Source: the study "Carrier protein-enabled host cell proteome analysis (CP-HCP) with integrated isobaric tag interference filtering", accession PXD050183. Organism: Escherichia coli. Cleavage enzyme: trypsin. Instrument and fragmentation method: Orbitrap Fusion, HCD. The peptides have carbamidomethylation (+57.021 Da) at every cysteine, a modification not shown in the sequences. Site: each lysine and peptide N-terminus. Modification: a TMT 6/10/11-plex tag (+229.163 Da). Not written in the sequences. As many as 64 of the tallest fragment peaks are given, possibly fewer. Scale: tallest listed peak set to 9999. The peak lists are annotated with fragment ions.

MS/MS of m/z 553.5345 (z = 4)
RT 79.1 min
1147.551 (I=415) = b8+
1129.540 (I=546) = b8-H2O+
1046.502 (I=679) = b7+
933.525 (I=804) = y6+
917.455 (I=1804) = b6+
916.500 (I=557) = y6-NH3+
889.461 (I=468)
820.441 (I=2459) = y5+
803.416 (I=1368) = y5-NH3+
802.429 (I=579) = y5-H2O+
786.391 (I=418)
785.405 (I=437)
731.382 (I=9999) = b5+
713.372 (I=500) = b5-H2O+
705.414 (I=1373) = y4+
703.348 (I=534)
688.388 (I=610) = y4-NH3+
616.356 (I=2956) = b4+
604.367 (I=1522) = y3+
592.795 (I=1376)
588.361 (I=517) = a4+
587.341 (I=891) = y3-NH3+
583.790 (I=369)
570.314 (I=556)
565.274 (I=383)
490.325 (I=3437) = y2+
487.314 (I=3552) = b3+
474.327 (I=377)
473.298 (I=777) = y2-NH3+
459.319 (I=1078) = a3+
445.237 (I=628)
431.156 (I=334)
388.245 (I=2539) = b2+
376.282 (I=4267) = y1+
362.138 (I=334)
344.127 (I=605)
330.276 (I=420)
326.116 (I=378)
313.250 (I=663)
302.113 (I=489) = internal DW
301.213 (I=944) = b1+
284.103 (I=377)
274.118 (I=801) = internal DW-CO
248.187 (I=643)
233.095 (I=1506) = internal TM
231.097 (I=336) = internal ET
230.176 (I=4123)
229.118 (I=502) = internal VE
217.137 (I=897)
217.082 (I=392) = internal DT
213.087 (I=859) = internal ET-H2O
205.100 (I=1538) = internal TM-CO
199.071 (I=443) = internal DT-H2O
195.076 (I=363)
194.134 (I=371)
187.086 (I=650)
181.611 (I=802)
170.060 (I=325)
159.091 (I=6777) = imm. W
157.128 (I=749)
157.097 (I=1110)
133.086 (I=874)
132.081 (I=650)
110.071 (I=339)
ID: ASVEDWETMIDTNNK
Probability correct: 99%
Theoretical neutral mass: 2210.0931 Da
Mass error: +7.1 ppm
Cleavages seen: 14 of 14
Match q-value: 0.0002
Protein's organism: Escherichia coli